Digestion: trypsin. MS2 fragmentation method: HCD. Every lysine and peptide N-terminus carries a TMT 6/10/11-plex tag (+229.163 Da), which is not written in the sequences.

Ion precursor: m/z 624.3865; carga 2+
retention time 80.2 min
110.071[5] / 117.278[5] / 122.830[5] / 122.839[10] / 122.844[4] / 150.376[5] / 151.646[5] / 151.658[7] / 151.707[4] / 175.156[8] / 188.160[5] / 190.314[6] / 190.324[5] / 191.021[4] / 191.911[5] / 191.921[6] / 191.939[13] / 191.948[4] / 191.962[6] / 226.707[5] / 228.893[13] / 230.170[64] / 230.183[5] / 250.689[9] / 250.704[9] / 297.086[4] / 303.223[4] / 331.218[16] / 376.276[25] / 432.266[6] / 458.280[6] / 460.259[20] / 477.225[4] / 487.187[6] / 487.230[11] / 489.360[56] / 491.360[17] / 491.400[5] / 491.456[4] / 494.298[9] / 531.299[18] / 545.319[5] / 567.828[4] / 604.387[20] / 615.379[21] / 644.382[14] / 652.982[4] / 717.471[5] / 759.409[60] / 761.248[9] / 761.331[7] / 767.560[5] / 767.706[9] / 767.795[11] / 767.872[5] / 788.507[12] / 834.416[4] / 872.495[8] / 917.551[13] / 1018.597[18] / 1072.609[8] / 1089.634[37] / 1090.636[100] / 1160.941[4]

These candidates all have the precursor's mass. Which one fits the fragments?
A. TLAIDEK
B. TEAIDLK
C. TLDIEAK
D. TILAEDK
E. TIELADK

B, i.e. TEAIDLK. Per candidate, the matched b and y ions number 4 for A, 12 for B, 4 for C, 4 for D and 4 for E.

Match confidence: confident
Ions assigned:
ion	m/z
cleaved tag	230.170
a(1)	303.223
b(1)	331.218
y(1)	376.276
a(2)	432.266
b(2)	460.259
y(2)	489.360
b(3)	531.299
y(3)	604.387
p-H2O++	615.379
b(4)	644.382
y(4)	717.471
b(5)	759.409
y(5)	788.507
b(6)	872.495
y(6)	917.551